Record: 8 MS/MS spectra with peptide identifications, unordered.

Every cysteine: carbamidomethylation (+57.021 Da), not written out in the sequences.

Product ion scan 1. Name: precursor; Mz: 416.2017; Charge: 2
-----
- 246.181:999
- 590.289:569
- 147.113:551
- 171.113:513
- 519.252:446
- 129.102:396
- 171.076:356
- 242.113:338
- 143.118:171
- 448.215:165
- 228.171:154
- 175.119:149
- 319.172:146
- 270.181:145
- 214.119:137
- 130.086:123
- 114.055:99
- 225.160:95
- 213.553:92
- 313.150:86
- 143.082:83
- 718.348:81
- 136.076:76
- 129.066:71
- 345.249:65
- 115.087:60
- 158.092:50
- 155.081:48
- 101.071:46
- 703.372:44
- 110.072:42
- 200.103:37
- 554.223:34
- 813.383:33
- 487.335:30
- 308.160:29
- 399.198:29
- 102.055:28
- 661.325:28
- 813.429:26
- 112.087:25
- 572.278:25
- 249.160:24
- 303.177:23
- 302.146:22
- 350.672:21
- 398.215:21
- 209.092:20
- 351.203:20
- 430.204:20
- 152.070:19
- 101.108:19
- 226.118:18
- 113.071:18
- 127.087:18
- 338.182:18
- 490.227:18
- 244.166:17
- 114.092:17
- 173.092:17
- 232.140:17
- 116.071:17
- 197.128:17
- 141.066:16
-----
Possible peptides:
#1 (ac)-AGAAAESGR	0.99
Mods: acetylation on the N-terminus; Theoretical neutral mass: 830.3882 Da; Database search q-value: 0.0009; From protein: Molybdenum cofactor sulfurase (MOCOS, Q96EN8)
Labelled peaks: {"175.119": "y1", "232.140": "y2", "319.172": "y3", "448.215": "y4", "519.252": "y5", "590.289": "y6", "661.325": "y7", "718.348": "y8", "114.055": "b1", "171.076": "b2", "242.113": "b3", "313.150": "b4", "158.092": "y1-NH3", "302.146": "y3-NH3", "430.204": "y4-H2O", "572.278": "y6-H2O", "350.672": "y8-H2O++", "143.082": "a2", "214.119": "a3", "200.103": "int(GAA)", "102.055": "E immonium", "112.087": "R-NH3 immonium"}

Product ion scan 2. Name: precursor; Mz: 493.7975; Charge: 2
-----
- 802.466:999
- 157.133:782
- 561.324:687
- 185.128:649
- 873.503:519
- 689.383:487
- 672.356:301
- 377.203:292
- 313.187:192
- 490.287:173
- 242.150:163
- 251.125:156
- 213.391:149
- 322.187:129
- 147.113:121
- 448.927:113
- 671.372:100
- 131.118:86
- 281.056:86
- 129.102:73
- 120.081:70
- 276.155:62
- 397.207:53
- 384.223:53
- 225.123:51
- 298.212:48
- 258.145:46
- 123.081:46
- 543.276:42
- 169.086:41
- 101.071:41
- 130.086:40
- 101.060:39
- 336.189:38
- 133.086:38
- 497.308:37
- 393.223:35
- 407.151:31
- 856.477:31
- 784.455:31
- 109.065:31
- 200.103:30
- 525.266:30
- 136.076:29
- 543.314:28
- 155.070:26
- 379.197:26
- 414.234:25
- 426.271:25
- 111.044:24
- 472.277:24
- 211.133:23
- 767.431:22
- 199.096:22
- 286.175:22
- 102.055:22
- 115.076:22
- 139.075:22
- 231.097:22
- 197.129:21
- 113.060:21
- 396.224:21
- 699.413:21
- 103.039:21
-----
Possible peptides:
#1 LALQALTEK	0.99
Mods: none; Theoretical neutral mass: 985.5808 Da; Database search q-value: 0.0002; From protein: Cytoskeleton-associated protein 4 (CKAP4, Q07065)
Labelled peaks: {"147.113": "y1", "276.155": "y2", "377.203": "y3", "490.287": "y4", "561.324": "y5", "689.383": "y6", "802.466": "y7", "873.503": "y8", "185.128": "b2", "298.212": "b3", "426.271": "b4", "497.308": "b5", "129.102": "y1-H2O", "130.086": "y1-NH3", "258.145": "y2-H2O", "472.277": "y4-H2O", "543.314": "y5-H2O", "671.372": "y6-H2O", "672.356": "y6-NH3", "336.189": "y6-H2O++", "784.455": "y7-H2O", "393.223": "y7-NH3++", "856.477": "y8-NH3", "157.133": "a2", "200.103": "int(QA)", "231.097": "int(TE)", "242.150": "int(LQ)", "286.175": "int(ALT)", "313.187": "int(ALQ)", "384.223": "int(ALQA)", "414.234": "int(QALT)", "101.071": "Q immonium", "102.055": "E immonium"}

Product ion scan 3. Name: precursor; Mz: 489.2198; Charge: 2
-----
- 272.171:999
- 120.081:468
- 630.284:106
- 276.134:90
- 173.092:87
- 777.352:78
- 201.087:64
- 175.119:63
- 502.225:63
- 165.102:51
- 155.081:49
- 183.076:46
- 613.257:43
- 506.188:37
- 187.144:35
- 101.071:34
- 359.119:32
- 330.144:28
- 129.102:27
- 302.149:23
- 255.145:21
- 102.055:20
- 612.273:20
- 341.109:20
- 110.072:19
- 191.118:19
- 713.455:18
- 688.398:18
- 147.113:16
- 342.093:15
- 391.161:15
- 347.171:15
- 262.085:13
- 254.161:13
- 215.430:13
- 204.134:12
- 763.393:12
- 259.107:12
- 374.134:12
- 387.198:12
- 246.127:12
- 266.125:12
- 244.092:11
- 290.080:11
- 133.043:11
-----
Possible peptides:
#1 EAFQDDPR	0.99
Mods: none; Theoretical neutral mass: 976.4250 Da; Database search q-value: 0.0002; From protein: Cullin-5 (CUL5, Q93034)
Labelled peaks: {"175.119": "y1", "272.171": "y2", "387.198": "y3", "502.225": "y4", "630.284": "y5", "777.352": "y6", "201.087": "b2", "254.161": "y2-H2O", "255.145": "y2-NH3", "612.273": "y5-H2O", "613.257": "y5-NH3", "183.076": "b2-H2O", "330.144": "b3-H2O", "102.055": "a1", "173.092": "a2", "244.092": "int(QD)", "276.134": "int(FQ)", "347.171": "int(AFQ)", "359.119": "int(QDD)", "391.161": "int(FQD)", "506.188": "int(FQDD)", "101.071": "Q immonium", "120.081": "F immonium"}

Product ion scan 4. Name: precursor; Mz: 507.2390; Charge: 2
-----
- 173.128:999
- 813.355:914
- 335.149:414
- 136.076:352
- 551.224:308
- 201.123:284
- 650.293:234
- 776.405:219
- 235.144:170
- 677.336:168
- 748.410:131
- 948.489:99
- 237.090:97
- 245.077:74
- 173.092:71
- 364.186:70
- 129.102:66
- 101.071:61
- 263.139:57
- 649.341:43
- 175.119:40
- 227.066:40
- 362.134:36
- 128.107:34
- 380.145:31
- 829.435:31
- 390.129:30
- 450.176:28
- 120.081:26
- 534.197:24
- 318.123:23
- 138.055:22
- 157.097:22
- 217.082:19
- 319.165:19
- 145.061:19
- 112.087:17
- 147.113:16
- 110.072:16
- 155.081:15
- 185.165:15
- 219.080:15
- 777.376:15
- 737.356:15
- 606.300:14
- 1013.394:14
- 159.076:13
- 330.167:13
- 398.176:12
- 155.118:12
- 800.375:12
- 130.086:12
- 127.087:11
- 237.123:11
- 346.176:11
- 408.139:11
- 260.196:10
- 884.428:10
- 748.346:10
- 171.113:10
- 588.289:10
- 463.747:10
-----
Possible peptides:
#1 TVYVTDCR	0.99
Mods: only the fixed ones; Theoretical neutral mass: 1012.4648 Da; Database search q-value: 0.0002; From protein: Zinc finger protein 618 (ZNF618, Q5T7W0)
Labelled peaks: {"175.119": "y1", "335.149": "y2", "450.176": "y3", "551.224": "y4", "650.293": "y5", "813.355": "y6", "201.123": "b2", "364.186": "b3", "318.123": "y2-NH3", "534.197": "y4-NH3", "398.176": "y6-H2O++", "346.176": "b3-H2O", "173.128": "a2", "217.082": "int(TD)", "235.144": "int(VY-CO)", "263.139": "int(VY)", "112.087": "R-NH3 immonium", "136.076": "Y immonium"}

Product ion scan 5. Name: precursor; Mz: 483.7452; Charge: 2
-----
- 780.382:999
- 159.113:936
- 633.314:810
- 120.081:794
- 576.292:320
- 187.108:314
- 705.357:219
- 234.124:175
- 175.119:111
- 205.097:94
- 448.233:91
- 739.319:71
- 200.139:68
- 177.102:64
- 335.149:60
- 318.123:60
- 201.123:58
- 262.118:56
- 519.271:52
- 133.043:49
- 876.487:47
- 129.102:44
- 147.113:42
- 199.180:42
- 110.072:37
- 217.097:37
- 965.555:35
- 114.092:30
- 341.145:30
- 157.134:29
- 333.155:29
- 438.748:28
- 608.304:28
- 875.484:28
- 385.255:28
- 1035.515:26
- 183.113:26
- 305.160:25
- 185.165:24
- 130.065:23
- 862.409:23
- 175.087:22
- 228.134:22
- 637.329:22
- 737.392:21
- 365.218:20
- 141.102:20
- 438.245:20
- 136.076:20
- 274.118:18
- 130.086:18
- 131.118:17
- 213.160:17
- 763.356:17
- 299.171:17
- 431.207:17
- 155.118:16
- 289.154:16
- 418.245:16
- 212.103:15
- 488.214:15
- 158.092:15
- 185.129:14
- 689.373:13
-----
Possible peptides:
#1 SVFGGAICR	0.99
Mods: only the fixed ones; Theoretical neutral mass: 965.4753 Da; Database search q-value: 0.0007; From protein: Inositol polyphosphate-4-phosphatase type I A (INPP4A, Q96PE3)
Labelled peaks: {"175.119": "y1", "335.149": "y2", "448.233": "y3", "519.271": "y4", "576.292": "y5", "633.314": "y6", "780.382": "y7", "187.108": "b2", "158.092": "y1-NH3", "318.123": "y2-NH3", "431.207": "y3-NH3", "763.356": "y7-NH3", "159.113": "a2", "157.134": "int(AI-CO)", "177.102": "int(FG-CO)", "185.129": "int(AI)", "205.097": "int(FG)", "262.118": "int(FGG)", "299.171": "int(GGAI)", "333.155": "int(FGGA)", "120.081": "F immonium", "133.043": "C(cam) immonium"}

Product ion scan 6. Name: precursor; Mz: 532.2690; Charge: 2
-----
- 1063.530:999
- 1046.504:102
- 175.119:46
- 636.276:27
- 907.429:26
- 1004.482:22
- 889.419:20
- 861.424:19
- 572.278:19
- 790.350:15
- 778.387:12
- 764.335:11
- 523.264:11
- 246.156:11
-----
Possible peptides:
#1 RELGCSSVR	0.90
Mods: only the fixed ones; Theoretical neutral mass: 1062.5240 Da; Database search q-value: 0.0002; From protein: Ketosamine-3-kinase (FN3KRP, Q9HA64)
Labelled peaks: {"175.119": "y1", "778.387": "y7", "907.429": "y8", "790.350": "b7", "889.419": "b8", "861.424": "a8", "523.264": "p-H2O++", "1063.530": "p"}

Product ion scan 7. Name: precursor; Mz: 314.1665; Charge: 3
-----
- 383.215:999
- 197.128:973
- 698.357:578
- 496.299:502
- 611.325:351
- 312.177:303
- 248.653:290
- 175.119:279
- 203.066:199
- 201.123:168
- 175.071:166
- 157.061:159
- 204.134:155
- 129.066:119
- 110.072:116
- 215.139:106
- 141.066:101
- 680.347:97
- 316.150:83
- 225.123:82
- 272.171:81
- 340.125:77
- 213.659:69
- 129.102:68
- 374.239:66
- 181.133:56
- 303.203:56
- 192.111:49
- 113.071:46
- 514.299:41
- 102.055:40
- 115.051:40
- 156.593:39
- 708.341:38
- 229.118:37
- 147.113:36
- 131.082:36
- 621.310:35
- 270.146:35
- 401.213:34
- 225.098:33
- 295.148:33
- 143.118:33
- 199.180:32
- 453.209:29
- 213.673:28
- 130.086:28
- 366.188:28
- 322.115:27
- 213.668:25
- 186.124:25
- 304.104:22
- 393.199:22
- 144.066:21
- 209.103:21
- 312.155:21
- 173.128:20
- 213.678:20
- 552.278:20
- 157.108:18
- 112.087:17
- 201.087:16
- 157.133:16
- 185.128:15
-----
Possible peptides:
#1 ELSDIAHR	0.99
Mods: none; Theoretical neutral mass: 939.4774 Da; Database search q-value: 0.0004; From protein: Fructose-bisphosphate aldolase A (ALDOA, P04075)
Labelled peaks: {"175.119": "y1", "312.177": "y2", "156.593": "y2++", "383.215": "y3", "192.111": "y3++", "496.299": "y4", "248.653": "y4++", "611.325": "y5", "698.357": "y6", "157.108": "y1-H2O", "295.148": "y2-NH3", "366.188": "y3-NH3", "680.347": "y6-H2O", "225.123": "b2-H2O", "312.155": "b3-H2O", "102.055": "a1", "215.139": "a2", "157.133": "int(IA-CO)", "173.128": "int(LS-CO)", "175.071": "int(SD-CO)", "185.128": "int(IA)", "201.123": "int(LS)", "203.066": "int(SD)", "209.103": "int(AH)", "229.118": "int(DI)", "316.150": "int(LSD)", "110.072": "H immonium", "112.087": "R-NH3 immonium"}

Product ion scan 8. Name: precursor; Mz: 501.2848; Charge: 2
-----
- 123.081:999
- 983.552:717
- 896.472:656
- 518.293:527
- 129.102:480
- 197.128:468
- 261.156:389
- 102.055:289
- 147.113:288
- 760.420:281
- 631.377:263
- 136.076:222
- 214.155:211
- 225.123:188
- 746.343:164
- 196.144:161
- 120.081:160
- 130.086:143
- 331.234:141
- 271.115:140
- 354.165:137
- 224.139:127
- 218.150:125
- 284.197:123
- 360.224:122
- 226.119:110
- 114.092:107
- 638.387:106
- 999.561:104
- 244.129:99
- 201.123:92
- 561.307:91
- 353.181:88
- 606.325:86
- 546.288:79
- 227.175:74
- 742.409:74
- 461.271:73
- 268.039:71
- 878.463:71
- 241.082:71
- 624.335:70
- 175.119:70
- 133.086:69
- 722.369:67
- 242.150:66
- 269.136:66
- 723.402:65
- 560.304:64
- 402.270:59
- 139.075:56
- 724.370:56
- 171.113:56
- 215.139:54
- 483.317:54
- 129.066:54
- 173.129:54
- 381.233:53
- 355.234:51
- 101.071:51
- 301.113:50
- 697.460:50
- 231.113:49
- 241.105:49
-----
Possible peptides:
#1 QLELGTVNK	0.99
Mods: none; Theoretical neutral mass: 1000.5553 Da; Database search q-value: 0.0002; From protein: DDB1- and CUL4-associated factor 12-like protein 1 (DCAF12L1, Q5VU92)
Labelled peaks: {"147.113": "y1", "261.156": "y2", "360.224": "y3", "461.271": "y4", "518.293": "y5", "631.377": "y6", "760.420": "y7", "242.150": "b2", "129.102": "y1-H2O", "130.086": "y1-NH3", "244.129": "y2-NH3", "742.409": "y7-H2O", "224.139": "b2-H2O", "225.123": "b2-NH3", "353.181": "b3-H2O", "354.165": "b3-NH3", "624.335": "b6-H2O", "723.402": "b7-H2O", "101.071": "a1", "214.155": "a2", "102.055": "E immonium"}

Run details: Sampled organism(s): Homo sapiens. The peptides come from proteins digested with trypsin. The data come from Q Exactive HF. Multiply charged fragments may be listed at their singly charged m/z, since the data were charge-deconvoluted.